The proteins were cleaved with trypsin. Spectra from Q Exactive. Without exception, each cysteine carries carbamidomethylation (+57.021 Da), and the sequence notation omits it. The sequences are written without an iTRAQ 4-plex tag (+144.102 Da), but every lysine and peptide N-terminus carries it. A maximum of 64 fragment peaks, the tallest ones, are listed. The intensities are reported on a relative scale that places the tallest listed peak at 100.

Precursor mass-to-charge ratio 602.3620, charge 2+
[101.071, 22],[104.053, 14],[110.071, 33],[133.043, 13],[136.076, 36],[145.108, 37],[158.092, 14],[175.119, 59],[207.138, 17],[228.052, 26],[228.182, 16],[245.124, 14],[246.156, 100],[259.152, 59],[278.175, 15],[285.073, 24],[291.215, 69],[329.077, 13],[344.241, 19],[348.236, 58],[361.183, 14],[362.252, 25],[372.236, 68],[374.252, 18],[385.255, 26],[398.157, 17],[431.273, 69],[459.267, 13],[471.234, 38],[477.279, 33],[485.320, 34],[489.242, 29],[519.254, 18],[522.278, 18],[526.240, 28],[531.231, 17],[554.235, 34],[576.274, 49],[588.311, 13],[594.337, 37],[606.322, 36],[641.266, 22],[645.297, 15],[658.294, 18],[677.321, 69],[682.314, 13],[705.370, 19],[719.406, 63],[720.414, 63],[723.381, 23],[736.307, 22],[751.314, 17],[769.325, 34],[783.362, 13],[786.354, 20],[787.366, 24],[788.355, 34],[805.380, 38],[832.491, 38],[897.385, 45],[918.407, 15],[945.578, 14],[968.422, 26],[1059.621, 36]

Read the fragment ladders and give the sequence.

The neutral mass of the precursor (m/z 602.3620, 2+) is 1202.709 Da.

Starting from water plus a proton (19.018), the y series reads from the C-terminus:
y1 291.215: +272.197 = K(+144.10)
y2 348.236: +57.021 = G
y3 477.279: +129.043 = E
y4 606.322: +129.043 = E
y5 719.406: +113.084 = L/I
y6 832.491: +113.085 = L/I
y7 945.578: +113.087 = L/I
The whole peptide (MH+) lies 258.14 above the last y ion, matching N with the terminal +144.10

b ions: N-terminus first, starting mass one proton (1.007):
b1 259.152: +258.145 = N with the terminal +144.10
b2 372.236: +113.084 = L/I
b3 485.320: +113.084 = L/I

Peptide: NIILEEGK | calculated mass: 1202.711 Da. The masses do not tell L from I, so that choice is not read from the ladders.

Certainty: 99%
Matched peaks: {"tag ion": 145.108, "b1": 259.152, "y1": 291.215, "a2": 344.241, "y2": 348.236, "b2": 372.236, "y3-H2O": 459.267, "y3": 477.279, "b3": 485.320, "y4-H2O": 588.311, "y4": 606.322, "y5": 719.406, "y6": 832.491, "y7": 945.578}